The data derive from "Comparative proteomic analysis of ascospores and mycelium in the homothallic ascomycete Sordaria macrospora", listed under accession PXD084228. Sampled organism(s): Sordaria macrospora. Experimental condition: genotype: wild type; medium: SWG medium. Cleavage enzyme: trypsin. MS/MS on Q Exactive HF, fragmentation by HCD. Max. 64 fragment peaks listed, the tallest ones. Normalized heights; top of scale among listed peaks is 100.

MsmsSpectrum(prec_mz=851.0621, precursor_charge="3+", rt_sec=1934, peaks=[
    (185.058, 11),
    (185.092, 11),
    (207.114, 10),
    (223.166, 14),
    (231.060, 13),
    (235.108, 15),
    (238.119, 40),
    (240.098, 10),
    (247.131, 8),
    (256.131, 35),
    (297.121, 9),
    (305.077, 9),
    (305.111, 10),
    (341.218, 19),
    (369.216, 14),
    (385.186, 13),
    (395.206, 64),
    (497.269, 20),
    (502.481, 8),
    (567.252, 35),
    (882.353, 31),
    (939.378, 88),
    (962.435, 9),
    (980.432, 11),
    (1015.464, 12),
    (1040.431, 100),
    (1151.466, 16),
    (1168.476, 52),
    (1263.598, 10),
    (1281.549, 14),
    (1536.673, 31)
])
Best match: GSTSGQQQQIPSALQTGGEEGDYGR, probability 0.90
Mass error: +2.4 ppm
Protein's organism: Sordaria macrospora
Measured neutral mass: 2550.164 Da
Assigned peaks:
  185.092 int PS
  395.206 y3
  497.269 int PSALQ
  567.252 y5
  882.353 y8
  939.378 y9
  1015.464 b10
  1040.431 y10
  1151.466 y11-NH3
  1168.476 y11
  1281.549 y12
  1536.673 y15